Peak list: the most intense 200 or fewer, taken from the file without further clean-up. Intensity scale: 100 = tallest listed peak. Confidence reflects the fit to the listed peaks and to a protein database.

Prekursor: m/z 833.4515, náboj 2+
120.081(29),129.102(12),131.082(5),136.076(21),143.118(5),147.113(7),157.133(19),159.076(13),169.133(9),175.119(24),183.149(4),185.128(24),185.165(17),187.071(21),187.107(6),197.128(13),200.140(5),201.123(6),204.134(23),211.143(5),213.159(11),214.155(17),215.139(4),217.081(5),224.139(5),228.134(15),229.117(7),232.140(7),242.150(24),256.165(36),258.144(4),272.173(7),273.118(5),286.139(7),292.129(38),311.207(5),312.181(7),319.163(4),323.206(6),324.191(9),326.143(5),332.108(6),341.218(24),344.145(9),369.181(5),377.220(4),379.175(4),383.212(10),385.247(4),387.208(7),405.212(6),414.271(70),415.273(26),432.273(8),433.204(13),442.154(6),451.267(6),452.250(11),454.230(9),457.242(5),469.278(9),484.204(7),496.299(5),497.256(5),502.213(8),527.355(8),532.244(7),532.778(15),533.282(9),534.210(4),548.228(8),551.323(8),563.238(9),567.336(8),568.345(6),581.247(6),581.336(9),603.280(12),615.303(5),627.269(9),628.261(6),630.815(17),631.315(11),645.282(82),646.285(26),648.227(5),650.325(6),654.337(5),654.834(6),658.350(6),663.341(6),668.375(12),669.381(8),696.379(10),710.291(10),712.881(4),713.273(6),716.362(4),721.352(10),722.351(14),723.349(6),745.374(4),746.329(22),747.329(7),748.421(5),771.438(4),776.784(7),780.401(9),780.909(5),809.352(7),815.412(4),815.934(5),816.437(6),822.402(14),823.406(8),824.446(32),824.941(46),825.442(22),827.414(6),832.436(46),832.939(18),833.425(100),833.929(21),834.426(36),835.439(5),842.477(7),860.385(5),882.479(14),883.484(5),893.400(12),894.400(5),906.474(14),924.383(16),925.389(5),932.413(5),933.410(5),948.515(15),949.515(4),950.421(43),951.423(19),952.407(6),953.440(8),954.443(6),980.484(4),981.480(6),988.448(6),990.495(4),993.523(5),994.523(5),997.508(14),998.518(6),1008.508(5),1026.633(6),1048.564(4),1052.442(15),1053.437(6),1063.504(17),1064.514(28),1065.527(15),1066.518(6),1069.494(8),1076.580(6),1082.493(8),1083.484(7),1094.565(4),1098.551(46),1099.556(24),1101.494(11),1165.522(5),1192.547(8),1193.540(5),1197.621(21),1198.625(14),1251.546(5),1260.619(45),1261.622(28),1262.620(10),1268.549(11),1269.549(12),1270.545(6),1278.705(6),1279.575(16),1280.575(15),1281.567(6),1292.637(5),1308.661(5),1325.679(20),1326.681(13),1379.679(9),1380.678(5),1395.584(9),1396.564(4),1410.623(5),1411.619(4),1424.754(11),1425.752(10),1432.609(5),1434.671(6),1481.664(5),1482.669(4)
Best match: QLVQVTDSVEALAHR - high, 99%
Modifications: none
Calculated mass: 1664.8846 Da
Precursor mass error: +2.3 ppm
Matched intensity: 23%
Cleavages seen: 12 of 14
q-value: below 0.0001
Precursor neutral mass: 1664.888 Da
Stretches of unproven order: Q1-L2, S8-V9
Assigned peaks: 175.119 -> y1; 312.181 -> y2; 383.212 -> y3; 496.299 -> y4; 567.336 -> y5; 696.379 -> y6; 882.479 -> y8; 997.508 -> y9; 1098.551 -> y10; 1197.621 -> y11; 1325.679 -> y12; 663.341 -> y12++; 1424.754 -> y13; 712.881 -> y13++; 242.150 -> b2; 341.218 -> b3; 469.278 -> b4; 980.484 -> y9-NH3; 1308.661 -> y12-NH3; 654.337 -> y12-H2O++; 654.834 -> y12-NH3++; 224.139 -> b2-H2O; 323.206 -> b3-H2O; 324.191 -> b3-NH3; 451.267 -> b4-H2O; 452.250 -> b4-NH3; 551.323 -> b5-NH3; 214.155 -> a2; 824.446 -> prec-H2O++; 824.941 -> prec-NH3++; 256.165 -> int(ALA); 568.345 -> y5 iso1; 825.442 -> prec-NH3++ iso1; 883.484 -> y8 iso1; 998.518 -> y9 iso1; 1099.556 -> y10 iso1; 1198.625 -> y11 iso1; 1326.681 -> y12 iso1; 1425.752 -> y13 iso1

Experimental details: Sample conditions: organism: Synechococcus; treatment: cyanophage infection. Proteolysis: trypsin. Precursors were fragmented using HCD; instrument: Q Exactive.